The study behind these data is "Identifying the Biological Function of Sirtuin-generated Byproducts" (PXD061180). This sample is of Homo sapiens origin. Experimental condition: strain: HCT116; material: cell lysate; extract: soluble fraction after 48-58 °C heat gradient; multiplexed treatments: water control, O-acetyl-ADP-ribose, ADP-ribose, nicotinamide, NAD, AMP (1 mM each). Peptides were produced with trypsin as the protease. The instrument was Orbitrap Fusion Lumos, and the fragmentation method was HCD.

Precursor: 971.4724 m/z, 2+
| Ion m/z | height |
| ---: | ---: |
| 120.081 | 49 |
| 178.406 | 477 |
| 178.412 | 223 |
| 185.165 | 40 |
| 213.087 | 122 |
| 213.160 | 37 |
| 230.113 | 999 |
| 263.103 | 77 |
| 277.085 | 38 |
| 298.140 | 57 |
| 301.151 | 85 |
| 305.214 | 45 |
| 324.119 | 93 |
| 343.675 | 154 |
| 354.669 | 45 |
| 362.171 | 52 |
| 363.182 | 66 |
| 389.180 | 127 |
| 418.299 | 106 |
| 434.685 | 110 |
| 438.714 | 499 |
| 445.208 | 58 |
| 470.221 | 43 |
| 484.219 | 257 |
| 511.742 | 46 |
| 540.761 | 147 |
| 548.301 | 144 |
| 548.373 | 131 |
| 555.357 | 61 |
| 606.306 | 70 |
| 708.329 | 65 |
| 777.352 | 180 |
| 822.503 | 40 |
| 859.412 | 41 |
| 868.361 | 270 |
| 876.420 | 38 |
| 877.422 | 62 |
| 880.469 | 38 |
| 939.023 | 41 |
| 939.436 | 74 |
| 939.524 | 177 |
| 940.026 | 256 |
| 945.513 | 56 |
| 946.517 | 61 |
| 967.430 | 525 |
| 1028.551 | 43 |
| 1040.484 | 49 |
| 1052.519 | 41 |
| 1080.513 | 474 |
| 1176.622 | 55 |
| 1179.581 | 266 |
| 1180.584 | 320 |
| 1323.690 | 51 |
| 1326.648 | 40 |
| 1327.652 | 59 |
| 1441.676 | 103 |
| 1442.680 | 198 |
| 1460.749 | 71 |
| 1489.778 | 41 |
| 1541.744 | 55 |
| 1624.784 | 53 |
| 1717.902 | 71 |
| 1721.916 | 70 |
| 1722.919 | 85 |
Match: (+304.21)-GADC(+57.02)C(+57.02)VLVFDVTAPN (very strong)
Mods: a TMTpro tag on the N-terminus, carbamidomethylation on C4 and carbamidomethylation on C5
Formula: C77[13C]7H133N19[15N]2O27S2
Calculated monoisotopic mass: 1940.9297 Da
Error: +0.3 ppm
Cleavages seen: 10 of 14
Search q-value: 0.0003
Protein: Ras-related protein Rab-7a (RAB7A, P51149)
Residues: 80-94
Measured neutral mass: 1940.930 Da
Specificity: one end was not made by the enzyme
Labelled peaks: y2 at 230.11 | y3 at 301.15 | b3 at 548.30 | b4 at 708.33 | b5 at 868.36 | b6 at 967.43 | b7 at 1080.51 | b8 at 1179.58 | b9 at 1326.65 | b10 at 1441.68 | y2-NH3 at 213.09 | a6 at 939.44 | a7 at 1052.52 | int. VFD at 362.17 | imm. F at 120.08 | whole tag at 305.21 | b8 isotope at 1180.58 | b9 isotope at 1327.65